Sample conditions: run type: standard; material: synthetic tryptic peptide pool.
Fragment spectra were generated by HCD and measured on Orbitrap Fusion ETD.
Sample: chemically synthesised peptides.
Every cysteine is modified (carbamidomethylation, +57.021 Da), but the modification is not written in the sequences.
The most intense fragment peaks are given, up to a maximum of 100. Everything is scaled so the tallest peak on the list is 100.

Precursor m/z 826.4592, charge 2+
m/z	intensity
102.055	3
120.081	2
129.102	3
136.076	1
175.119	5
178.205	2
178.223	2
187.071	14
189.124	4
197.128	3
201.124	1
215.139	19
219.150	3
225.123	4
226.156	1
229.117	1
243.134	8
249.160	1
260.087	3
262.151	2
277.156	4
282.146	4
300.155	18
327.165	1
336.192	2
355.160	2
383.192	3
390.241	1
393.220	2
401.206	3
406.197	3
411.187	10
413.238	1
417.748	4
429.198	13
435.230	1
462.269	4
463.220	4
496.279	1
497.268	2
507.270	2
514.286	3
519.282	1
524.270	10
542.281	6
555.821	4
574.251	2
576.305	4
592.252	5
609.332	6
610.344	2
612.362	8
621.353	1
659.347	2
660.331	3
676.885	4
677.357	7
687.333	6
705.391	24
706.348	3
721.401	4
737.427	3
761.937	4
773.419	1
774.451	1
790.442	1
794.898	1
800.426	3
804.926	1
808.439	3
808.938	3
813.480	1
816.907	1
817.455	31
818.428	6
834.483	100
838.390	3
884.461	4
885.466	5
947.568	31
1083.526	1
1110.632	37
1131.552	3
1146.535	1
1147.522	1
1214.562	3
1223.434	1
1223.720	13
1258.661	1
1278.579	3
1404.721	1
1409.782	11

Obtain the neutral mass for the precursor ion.
Taking the proton mass 1.00728 off the m/z and then multiplying by 2 gives 1650.904 Da.

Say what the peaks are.
102.055: a1 | 120.081: imm. F | 136.076: imm. Y | 175.119: y1 | 187.071: int. GE | 201.124: int. SI | 215.139: a2 | 225.123: b2-H2O | 226.156: int. PK | 243.134: b2 | 249.160: int. LY-CO | 262.151: y2 | 277.156: int. LY | 282.146: b3-H2O | 300.155: b3 | 390.241: int. LYL | 401.206: a4 | 406.197: int. ELY | 411.187: b4-H2O | 413.238: int. IGEL | 417.748: y7^2 | 429.198: b4 | 435.230: int. FSIS | 462.269: y4 | 463.220: int. GELY | 514.286: a5 | 519.282: int. ELYL | 524.270: b5-H2O | 542.281: b5 | 555.821: y9^2 | 609.332: y5 | 610.344: y5 13C | 612.362: y10^2 | 676.885: y11^2 | 687.333: b6-H2O | 705.391: y12^2 | 737.427: y6 | 761.937: y13^2 | 790.442: a7 | 800.426: b7-H2O | 817.455: p-H2O^2 | 818.428: b7 | 834.483: y7 | 947.568: y8 | 1110.632: y9 | 1223.720: y10 | 1409.782: y12

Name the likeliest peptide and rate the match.
EIGELYLPKFSISR (confidence 99%)
Probably co-isolated: GDSLMDM(+15.99)YTLNFAR, 2+, precursor 825.37. Ions: 260.087: b3 | 393.220: y3 | 507.270: y4 | 721.401: y6 | 884.461: y7 | 1146.535: y9